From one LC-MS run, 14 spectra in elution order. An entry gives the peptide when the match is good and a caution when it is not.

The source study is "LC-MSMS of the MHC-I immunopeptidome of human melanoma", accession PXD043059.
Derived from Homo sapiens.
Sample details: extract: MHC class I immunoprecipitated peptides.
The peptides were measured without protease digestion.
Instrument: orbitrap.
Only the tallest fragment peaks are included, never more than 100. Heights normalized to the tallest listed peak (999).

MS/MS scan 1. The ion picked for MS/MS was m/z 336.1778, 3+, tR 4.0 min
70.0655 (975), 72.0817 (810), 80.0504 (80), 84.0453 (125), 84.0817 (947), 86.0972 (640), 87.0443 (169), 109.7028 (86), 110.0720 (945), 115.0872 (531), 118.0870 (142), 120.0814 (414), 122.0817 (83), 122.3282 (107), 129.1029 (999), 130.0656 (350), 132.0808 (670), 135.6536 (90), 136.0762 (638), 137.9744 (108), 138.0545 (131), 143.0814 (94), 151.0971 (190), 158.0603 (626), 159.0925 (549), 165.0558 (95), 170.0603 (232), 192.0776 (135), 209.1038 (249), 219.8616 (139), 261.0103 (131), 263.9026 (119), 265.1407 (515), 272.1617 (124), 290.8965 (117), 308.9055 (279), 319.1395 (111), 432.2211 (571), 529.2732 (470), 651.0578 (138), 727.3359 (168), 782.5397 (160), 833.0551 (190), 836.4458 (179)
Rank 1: no confident match
Neutral mass: 1005.512 Da

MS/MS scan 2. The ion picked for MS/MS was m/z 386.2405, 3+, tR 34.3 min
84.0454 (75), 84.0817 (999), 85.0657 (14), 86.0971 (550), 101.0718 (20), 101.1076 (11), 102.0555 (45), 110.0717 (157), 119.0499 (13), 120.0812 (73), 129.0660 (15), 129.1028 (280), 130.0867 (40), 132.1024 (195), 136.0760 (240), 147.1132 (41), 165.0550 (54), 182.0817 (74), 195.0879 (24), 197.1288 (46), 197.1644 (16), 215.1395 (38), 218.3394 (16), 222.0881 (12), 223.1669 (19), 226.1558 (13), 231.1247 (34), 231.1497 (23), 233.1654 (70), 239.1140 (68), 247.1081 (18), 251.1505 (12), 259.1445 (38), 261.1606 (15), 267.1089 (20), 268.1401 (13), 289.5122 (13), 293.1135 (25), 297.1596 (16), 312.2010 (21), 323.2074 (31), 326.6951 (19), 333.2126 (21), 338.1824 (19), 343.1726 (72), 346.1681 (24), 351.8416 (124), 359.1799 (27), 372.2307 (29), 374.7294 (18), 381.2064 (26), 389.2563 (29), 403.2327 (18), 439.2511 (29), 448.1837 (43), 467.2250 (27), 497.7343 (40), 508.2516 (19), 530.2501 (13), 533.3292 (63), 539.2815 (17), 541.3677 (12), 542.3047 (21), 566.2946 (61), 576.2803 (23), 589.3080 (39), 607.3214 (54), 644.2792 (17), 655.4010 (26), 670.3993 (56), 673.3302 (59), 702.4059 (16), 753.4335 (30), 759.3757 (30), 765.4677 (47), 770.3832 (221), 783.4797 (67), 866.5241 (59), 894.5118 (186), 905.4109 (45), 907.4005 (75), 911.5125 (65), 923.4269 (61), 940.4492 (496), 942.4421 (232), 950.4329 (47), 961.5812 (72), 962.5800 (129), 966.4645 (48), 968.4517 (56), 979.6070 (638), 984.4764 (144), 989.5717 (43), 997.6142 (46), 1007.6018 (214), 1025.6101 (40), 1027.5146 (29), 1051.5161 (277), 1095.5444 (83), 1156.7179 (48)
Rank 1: not identified
Neutral mass: 1155.700 Da

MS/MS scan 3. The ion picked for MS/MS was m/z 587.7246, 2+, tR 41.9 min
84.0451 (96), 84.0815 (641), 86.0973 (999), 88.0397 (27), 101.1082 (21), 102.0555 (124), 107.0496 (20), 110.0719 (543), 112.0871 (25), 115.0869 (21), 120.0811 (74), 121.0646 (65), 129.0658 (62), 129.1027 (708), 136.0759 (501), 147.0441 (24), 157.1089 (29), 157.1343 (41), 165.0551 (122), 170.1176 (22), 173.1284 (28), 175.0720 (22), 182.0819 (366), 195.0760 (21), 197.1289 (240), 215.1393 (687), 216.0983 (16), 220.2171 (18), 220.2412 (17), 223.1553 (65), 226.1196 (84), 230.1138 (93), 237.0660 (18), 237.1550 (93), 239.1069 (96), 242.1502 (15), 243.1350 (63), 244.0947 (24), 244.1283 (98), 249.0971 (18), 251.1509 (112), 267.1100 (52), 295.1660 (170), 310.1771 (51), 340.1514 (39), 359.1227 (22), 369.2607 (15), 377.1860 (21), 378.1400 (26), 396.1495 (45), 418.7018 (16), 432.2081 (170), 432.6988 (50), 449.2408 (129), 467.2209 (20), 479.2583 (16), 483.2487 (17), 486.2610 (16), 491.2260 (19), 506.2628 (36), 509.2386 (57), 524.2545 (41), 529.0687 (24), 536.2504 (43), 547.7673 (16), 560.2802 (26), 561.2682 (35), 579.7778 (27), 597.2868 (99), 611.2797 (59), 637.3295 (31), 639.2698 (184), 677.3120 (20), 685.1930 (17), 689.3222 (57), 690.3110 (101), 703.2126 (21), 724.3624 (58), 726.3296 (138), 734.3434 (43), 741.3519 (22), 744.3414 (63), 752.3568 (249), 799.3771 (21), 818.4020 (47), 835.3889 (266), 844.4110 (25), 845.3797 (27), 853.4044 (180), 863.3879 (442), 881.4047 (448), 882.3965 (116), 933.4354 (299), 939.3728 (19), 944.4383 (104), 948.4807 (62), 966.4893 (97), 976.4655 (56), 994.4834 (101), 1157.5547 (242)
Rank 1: unidentified
Neutral mass: 1173.435 Da

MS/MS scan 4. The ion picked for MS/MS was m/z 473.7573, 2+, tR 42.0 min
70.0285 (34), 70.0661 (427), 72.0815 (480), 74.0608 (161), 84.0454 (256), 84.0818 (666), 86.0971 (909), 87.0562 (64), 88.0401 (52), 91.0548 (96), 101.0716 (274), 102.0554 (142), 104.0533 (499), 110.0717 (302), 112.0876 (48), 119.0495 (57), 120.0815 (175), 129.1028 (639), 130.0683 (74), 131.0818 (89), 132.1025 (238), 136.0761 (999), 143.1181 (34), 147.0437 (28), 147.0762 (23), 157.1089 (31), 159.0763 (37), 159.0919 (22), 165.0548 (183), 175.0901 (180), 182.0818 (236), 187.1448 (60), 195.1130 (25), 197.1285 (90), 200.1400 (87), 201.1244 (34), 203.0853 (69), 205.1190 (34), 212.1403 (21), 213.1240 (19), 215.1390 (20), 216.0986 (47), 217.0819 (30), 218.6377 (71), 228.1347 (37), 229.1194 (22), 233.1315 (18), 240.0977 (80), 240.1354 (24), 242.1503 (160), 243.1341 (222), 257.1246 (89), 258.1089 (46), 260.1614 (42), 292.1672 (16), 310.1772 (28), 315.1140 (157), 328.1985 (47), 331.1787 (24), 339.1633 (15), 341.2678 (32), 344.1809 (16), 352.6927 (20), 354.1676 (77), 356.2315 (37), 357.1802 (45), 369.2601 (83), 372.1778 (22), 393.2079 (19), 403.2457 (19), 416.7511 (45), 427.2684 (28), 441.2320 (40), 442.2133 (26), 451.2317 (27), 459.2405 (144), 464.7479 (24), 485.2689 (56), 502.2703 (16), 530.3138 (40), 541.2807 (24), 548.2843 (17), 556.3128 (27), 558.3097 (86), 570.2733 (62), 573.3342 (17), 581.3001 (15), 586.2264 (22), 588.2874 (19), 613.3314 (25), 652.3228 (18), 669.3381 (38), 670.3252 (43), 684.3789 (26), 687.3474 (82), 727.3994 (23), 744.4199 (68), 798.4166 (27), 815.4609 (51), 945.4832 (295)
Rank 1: MAKQVEQL
Match confidence: 98%
Monoisotopic mass: 945.4954 Da; Bond coverage: 7 of 7; Protein match: Eukaryotic translation initiation factor 3 subunit A (EIF3A, Q14152); Neutral mass: 945.500 Da; Residues the ladder does not order: none
Annotated peaks:
| m/z | ion |
|---|---|
| 72.0815 | V immonium |
| 84.0454 | E-H2O immonium |
| 84.0818 | K-NH3 immonium |
| 86.0971 | L/I immonium |
| 101.0716 | Q immonium |
| 102.0554 | E immonium |
| 104.0533 | M immonium |
| 132.1025 | y1+ |
| 175.0901 | a2+ |
| 203.0853 | b2+ |
| 242.1503 | y2-H2O+ |
| 243.1341 | y2-NH3+ |
| 260.1614 | y2+ |
| 328.1985 | internal AKQ |
| 331.1787 | b3+ |
| 344.1809 | b6++ |
| 356.2315 | internal KQV |
| 357.1802 | internal QVE |
| 372.1778 | y3-NH3+ |
| 427.2684 | internal AKQV |
| 441.2320 | b4-H2O+ |
| 442.2133 | b4-NH3+ |
| 459.2405 | b4+ |
| 464.7479 | p-H2O++ |
| 530.3138 | a5+ |
| 541.2807 | b5-NH3+ |
| 558.3097 | b5+ |
| 669.3381 | b6-H2O+ |
| 670.3252 | b6-NH3+ |
| 687.3474 | b6+ |
| 727.3994 | y6-NH3+ |
| 744.4199 | y6+ |
| 815.4609 | y7+ |

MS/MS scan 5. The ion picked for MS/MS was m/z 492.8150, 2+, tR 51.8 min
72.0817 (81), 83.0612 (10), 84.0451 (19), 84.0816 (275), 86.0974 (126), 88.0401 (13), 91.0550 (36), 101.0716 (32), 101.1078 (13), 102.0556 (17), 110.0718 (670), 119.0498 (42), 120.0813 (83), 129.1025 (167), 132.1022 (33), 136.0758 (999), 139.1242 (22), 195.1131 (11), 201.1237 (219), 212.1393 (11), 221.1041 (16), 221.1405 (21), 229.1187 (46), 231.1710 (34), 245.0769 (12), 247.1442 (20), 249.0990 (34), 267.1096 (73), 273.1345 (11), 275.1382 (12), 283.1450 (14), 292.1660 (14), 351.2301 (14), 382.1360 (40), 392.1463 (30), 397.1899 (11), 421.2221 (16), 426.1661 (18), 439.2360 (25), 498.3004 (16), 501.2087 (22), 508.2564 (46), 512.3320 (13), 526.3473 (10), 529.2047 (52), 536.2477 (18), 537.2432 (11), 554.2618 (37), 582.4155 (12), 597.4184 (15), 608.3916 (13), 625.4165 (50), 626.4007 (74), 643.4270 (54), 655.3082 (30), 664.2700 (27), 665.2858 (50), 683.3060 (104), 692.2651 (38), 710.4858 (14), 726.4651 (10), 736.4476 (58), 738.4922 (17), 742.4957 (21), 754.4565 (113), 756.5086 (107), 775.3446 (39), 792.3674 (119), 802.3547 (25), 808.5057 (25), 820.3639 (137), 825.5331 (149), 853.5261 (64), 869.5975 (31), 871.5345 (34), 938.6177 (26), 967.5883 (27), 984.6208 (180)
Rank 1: DIIRKQVL
Match confidence: 95%
Monoisotopic mass: 983.6128 Da; Bond coverage: 7 of 7; Protein match: Ubiquitin-conjugating enzyme E2 R1 (CDC34, P49427); Neutral mass: 983.615 Da; Residues the ladder does not order: none
Annotated peaks:
| m/z | ion |
|---|---|
| 72.0817 | V immonium |
| 84.0451 | Q-NH3 immonium |
| 84.0816 | K-NH3 immonium |
| 86.0974 | L/I immonium |
| 88.0401 | a1+ |
| 101.0716 | Q immonium |
| 101.1078 | K immonium |
| 132.1022 | y1+ |
| 201.1237 | a2+ |
| 229.1187 | b2+ |
| 231.1710 | y2+ |
| 498.3004 | b4+ |
| 512.3320 | internal RKQV |
| 526.3473 | internal IRKQ |
| 608.3916 | b5-H2O+ |
| 626.4007 | b5+ |
| 643.4270 | y5+ |
| 726.4651 | a6+ |
| 736.4476 | b6-H2O+ |
| 754.4565 | b6+ |
| 756.5086 | y6+ |
| 825.5331 | a7+ |
| 853.5261 | b7+ |
| 869.5975 | y7+ |
| 984.6208 | p+ |

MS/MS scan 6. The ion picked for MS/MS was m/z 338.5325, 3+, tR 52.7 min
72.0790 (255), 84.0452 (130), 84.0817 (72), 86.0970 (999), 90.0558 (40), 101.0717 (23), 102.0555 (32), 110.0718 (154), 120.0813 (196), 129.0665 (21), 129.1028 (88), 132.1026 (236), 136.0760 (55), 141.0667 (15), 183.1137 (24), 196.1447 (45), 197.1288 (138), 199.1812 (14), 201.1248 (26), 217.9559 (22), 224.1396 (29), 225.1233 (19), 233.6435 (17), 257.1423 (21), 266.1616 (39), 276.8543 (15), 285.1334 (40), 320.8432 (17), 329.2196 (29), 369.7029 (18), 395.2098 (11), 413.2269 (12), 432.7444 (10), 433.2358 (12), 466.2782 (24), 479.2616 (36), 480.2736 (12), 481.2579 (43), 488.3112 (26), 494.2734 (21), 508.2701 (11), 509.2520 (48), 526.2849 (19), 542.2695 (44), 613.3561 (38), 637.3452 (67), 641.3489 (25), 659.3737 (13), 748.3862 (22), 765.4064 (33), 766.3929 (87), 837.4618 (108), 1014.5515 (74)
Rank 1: QLFHKEVL
Match confidence: 70%
Neutral mass: 1012.576 Da
Annotated peaks:
| m/z | ion |
|---|---|
| 72.0790 | V immonium |
| 84.0452 | E-H2O immonium |
| 84.0817 | K-NH3 immonium |
| 86.0970 | L/I immonium |
| 101.0717 | a1+ |
| 102.0555 | E immonium |
| 110.0718 | H immonium |
| 120.0813 | F immonium |
| 132.1026 | y1+ |
| 224.1396 | b2-H2O+ |
| 225.1233 | b2-NH3+ |
| 266.1616 | internal HK |
| 285.1334 | internal FH |
| 413.2269 | internal FHK |
| 432.7444 | b7-H2O++ |
| 433.2358 | b7-NH3++ |
| 488.3112 | y4+ |
| 494.2734 | internal HKEV |
| 508.2701 | b4-H2O+ |
| 509.2520 | b4-NH3+ |
| 526.2849 | b4+ |
| 542.2695 | internal FHKE |
| 637.3452 | b5-NH3+ |
| 765.4064 | b6-H2O+ |
| 766.3929 | b6-NH3+ |

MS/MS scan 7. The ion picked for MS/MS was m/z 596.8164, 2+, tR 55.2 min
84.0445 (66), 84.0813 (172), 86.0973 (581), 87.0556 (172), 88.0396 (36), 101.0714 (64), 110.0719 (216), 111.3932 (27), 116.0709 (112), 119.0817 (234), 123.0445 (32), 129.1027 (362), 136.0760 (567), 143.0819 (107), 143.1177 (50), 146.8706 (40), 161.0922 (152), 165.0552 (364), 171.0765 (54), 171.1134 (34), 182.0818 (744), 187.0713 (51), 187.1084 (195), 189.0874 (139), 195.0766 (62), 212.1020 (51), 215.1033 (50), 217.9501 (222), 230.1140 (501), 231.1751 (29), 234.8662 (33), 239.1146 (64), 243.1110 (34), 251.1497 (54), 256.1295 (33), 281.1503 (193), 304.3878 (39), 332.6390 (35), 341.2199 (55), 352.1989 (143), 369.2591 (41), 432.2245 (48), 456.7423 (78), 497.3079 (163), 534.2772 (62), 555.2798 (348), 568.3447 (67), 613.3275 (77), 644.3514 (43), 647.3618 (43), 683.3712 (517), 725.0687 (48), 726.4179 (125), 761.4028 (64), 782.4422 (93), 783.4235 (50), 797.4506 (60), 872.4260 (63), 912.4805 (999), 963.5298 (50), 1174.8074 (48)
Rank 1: TQKPTGIADVY
Match confidence: 95%
Monoisotopic mass: 1191.6136 Da; Bond coverage: 6 of 10; Protein match: Synphilin-1 (SNCAIP, Q9Y6H5); Neutral mass: 1191.618 Da; Residues the ladder does not order: T1-Q2, K3-G6
Annotated peaks:
| m/z | ion |
|---|---|
| 84.0445 | Q-NH3 immonium |
| 84.0813 | K-NH3 immonium |
| 86.0973 | L/I immonium |
| 88.0396 | D immonium |
| 101.0714 | Q immonium |
| 136.0760 | Y immonium |
| 143.1177 | internal GI-CO |
| 171.1134 | internal GI |
| 182.0818 | y1+ |
| 187.0713 | internal AD |
| 187.1084 | internal DV-CO |
| 212.1020 | b2-H2O+ |
| 215.1033 | internal DV |
| 230.1140 | b2+ |
| 256.1295 | internal PTG |
| 281.1503 | y2+ |
| 456.7423 | b9++ |
| 555.2798 | internal PTGIAD |
| 613.3275 | b6+ |
| 726.4179 | b7+ |
| 797.4506 | b8+ |
| 912.4805 | b9+ |
| 963.5298 | y9+ |

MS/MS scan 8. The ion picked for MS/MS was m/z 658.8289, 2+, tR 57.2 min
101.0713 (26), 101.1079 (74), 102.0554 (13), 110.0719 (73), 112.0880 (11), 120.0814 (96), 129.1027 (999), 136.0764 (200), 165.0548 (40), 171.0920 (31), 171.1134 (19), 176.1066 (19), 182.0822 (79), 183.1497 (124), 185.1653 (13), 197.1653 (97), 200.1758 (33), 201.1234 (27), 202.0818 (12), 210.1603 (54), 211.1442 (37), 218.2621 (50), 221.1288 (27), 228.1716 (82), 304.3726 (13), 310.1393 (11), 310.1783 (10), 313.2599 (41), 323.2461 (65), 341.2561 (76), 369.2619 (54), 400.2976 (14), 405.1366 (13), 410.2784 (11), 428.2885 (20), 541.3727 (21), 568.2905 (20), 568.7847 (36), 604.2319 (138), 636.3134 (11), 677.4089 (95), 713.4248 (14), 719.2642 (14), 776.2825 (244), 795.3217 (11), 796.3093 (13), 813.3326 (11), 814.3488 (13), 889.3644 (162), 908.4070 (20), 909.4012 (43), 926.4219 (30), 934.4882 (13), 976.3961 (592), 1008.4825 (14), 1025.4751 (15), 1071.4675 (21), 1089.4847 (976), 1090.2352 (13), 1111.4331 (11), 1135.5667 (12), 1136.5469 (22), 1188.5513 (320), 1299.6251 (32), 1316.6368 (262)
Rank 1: unknown
Neutral mass: 1315.643 Da

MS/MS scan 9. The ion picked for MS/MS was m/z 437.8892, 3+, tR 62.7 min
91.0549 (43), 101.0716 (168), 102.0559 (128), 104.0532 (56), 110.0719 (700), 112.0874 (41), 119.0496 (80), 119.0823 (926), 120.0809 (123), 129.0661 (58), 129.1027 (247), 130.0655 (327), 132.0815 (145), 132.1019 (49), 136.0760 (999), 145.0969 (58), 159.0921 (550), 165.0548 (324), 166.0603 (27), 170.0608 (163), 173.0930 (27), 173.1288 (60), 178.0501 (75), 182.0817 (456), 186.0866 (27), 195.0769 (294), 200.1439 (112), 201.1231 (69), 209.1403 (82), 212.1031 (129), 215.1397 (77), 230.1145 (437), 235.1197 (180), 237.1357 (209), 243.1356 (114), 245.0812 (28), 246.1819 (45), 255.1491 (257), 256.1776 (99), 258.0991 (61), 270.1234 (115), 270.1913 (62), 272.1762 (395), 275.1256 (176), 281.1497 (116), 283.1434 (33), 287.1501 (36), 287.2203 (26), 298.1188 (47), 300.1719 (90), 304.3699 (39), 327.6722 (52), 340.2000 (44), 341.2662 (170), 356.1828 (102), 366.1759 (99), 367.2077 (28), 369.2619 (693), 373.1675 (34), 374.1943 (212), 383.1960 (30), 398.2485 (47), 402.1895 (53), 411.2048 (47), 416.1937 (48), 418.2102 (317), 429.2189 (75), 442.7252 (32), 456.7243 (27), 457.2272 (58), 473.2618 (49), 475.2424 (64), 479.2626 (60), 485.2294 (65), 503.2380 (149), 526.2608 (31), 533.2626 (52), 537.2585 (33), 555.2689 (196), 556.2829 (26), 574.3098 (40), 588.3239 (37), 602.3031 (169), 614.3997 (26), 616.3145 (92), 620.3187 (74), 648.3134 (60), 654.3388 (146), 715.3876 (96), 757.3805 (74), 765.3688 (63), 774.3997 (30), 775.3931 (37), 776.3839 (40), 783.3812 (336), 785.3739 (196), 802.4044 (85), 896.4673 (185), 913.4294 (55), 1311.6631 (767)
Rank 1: no reliable match
Neutral mass: 1310.646 Da

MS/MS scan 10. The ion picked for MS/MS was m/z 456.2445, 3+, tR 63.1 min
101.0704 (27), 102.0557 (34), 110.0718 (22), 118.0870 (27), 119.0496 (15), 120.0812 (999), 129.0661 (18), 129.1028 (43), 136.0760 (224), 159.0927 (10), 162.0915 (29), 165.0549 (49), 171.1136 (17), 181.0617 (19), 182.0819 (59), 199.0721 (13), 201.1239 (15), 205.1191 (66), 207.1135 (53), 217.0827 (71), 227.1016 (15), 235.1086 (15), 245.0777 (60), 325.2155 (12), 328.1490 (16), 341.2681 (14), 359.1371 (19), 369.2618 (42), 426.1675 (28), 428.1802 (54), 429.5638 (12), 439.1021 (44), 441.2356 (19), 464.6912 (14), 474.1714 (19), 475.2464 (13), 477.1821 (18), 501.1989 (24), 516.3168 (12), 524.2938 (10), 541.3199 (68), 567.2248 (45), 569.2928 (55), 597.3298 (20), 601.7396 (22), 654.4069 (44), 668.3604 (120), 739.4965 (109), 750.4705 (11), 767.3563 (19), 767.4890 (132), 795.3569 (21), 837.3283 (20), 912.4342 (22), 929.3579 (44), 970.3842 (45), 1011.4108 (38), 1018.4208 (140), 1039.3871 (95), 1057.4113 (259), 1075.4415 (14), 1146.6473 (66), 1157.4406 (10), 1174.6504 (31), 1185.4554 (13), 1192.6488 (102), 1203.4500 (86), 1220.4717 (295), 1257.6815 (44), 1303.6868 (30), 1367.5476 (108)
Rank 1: no confident match
Neutral mass: 1365.712 Da

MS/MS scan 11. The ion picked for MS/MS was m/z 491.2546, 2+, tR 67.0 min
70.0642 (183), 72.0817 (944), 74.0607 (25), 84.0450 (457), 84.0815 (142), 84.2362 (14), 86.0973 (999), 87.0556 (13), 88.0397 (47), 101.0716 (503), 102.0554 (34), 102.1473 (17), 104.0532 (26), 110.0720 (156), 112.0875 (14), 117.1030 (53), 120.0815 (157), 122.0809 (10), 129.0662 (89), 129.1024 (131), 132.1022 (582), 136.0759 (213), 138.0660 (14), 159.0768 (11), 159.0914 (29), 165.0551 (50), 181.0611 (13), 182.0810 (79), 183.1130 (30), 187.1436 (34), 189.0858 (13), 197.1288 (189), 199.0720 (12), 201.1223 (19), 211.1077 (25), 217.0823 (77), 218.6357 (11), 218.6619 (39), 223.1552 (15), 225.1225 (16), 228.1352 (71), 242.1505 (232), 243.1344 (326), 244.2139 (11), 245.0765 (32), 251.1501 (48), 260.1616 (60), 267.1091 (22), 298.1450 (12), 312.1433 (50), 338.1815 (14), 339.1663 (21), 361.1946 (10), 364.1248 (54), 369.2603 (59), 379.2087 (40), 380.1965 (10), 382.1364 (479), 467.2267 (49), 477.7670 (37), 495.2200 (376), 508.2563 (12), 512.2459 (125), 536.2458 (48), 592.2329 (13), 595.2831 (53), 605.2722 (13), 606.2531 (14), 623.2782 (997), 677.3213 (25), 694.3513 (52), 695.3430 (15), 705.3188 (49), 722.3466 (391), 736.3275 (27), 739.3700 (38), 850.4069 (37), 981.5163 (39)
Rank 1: DEHIQVQL
Match confidence: 95%
Monoisotopic mass: 980.4927 Da; Bond coverage: 6 of 7; Protein match: Nucleolar pre-ribosomal-associated protein 1 (URB1, O60287); Neutral mass: 980.495 Da; Residues the ladder does not order: D1-E2
Annotated peaks:
| m/z | ion |
|---|---|
| 72.0817 | V immonium |
| 84.0450 | E-H2O immonium |
| 86.0973 | L/I immonium |
| 88.0397 | a1+ |
| 101.0716 | Q immonium |
| 102.0554 | E immonium |
| 110.0720 | H immonium |
| 132.1022 | y1+ |
| 217.0823 | a2+ |
| 223.1552 | internal HI-CO |
| 228.1352 | internal QV |
| 242.1505 | y2-H2O+ |
| 243.1344 | y2-NH3+ |
| 245.0765 | b2+ |
| 251.1501 | internal HI |
| 260.1616 | y2+ |
| 267.1091 | internal EH |
| 312.1433 | b5++ |
| 364.1248 | b3-H2O+ |
| 379.2087 | internal HIQ |
| 380.1965 | internal EHI |
| 382.1364 | b3+ |
| 467.2267 | a4+ |
| 495.2200 | b4+ |
| 595.2831 | a5+ |
| 605.2722 | b5-H2O+ |
| 606.2531 | b5-NH3+ |
| 623.2782 | b5+ |
| 694.3513 | a6+ |
| 705.3188 | b6-NH3+ |
| 722.3466 | b6+ |
| 850.4069 | b7+ |

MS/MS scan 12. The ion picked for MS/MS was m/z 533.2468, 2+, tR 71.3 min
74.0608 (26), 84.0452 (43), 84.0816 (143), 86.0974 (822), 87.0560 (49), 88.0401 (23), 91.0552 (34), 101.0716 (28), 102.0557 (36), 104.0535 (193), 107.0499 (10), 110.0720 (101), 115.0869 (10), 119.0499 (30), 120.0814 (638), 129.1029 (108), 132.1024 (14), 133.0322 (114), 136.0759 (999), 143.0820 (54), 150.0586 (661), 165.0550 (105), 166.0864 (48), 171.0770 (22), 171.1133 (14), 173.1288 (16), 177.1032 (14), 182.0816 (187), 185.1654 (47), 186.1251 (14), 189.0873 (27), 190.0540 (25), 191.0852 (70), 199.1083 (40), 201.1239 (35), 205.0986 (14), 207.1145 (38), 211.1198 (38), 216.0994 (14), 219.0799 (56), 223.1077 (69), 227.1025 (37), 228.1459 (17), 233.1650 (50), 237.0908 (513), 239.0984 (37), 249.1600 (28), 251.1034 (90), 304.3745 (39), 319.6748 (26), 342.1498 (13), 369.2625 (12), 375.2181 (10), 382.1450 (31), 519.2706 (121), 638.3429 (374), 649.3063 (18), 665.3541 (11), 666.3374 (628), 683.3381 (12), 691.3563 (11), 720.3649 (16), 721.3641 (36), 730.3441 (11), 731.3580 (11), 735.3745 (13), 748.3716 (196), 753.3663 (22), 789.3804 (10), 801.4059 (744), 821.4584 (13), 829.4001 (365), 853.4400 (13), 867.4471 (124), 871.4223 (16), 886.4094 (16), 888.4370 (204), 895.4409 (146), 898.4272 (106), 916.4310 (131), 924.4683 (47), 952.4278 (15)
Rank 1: ARFSGFYSM
Match confidence: 95%
Monoisotopic mass: 1064.4750 Da; Bond coverage: 6 of 8; Protein match: Cysteine-rich motor neuron 1 protein (CRIM1, Q9NZV1); Neutral mass: 1064.479 Da; Residues the ladder does not order: A1-R2, S4-G5
Annotated peaks:
| m/z | ion |
|---|---|
| 104.0535 | M immonium |
| 120.0814 | F immonium |
| 136.0759 | Y immonium |
| 150.0586 | y1+ |
| 177.1032 | internal GF-CO |
| 205.0986 | internal GF |
| 211.1198 | b2-NH3+ |
| 219.0799 | y2-H2O+ |
| 223.1077 | internal YS-CO |
| 228.1459 | b2+ |
| 237.0908 | y2+ |
| 251.1034 | internal YS |
| 375.2181 | b3+ |
| 382.1450 | y3-H2O+ |
| 519.2706 | b5+ |
| 638.3429 | a6+ |
| 649.3063 | b6-NH3+ |
| 666.3374 | b6+ |
| 801.4059 | a7+ |
| 829.4001 | b7+ |
| 888.4370 | a8+ |
| 898.4272 | b8-H2O+ |
| 916.4310 | b8+ |

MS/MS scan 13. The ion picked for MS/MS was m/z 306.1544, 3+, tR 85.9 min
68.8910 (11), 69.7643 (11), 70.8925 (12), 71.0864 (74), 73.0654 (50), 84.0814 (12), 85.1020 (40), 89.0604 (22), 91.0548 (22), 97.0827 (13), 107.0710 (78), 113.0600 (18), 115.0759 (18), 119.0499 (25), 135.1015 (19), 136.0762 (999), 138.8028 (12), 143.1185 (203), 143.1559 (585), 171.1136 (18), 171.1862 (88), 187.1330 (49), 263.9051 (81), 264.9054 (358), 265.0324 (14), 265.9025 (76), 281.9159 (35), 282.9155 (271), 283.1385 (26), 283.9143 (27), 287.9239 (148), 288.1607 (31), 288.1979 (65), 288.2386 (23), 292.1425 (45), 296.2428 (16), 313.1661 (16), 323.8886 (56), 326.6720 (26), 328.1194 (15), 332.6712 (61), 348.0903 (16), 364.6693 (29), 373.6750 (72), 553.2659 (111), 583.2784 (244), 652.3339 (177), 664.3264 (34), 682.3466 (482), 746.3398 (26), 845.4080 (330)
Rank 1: no peptide assigned
Neutral mass: 915.441 Da

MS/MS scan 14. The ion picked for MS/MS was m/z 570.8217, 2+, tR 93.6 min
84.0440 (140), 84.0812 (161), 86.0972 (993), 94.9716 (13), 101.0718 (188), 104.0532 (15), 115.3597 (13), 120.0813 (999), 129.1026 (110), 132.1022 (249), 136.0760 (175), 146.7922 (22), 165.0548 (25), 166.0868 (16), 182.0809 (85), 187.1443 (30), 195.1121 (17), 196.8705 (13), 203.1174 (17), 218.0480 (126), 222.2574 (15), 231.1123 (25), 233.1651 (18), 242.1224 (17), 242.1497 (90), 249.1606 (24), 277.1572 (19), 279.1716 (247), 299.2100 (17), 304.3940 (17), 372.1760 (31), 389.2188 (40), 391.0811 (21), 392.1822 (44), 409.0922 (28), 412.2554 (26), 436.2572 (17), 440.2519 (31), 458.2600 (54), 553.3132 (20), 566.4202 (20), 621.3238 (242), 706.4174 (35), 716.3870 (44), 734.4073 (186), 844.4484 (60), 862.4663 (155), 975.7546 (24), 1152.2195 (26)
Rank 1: KTIDYIQFL
Match confidence: 95%
Monoisotopic mass: 1139.6227 Da; Bond coverage: 5 of 8; Protein match: Max-like protein X (MLX, Q9UH92); Neutral mass: 1139.629 Da; Residues the ladder does not order: K1-D4
Annotated peaks:
| m/z | ion |
|---|---|
| 84.0440 | Q-NH3 immonium |
| 84.0812 | K-NH3 immonium |
| 86.0972 | L/I immonium |
| 101.0718 | Q immonium |
| 120.0813 | F immonium |
| 132.1022 | y1+ |
| 136.0760 | Y immonium |
| 242.1497 | internal IQ |
| 279.1716 | y2+ |
| 389.2188 | y3-H2O+ |
| 392.1822 | internal IDY |
| 440.2519 | b4-H2O+ |
| 458.2600 | b4+ |
| 621.3238 | b5+ |
| 706.4174 | a6+ |
| 734.4073 | b6+ |
| 844.4484 | b7-H2O+ |
| 862.4663 | b7+ |